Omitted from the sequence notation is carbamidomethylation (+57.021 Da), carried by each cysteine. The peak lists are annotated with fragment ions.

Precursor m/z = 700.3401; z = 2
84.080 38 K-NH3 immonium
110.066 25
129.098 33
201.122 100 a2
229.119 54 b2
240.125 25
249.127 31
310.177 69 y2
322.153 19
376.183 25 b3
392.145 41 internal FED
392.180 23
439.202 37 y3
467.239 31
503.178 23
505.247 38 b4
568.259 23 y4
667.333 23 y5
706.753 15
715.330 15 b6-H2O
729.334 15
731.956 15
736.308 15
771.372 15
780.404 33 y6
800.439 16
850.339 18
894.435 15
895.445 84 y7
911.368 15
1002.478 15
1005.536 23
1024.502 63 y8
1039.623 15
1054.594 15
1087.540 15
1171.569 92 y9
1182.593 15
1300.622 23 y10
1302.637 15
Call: VEFEDLVEEYK, 99%
Modified residues: none | Molecular formula: C64H94N12O23 | Precursor error: +7.3 ppm | Bonds covered: 9 of 10 | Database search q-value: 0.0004 | Neutral mass: 1398.666 Da

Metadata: The sample: organism: Helicobacter pylori. Digestion was done with trypsin.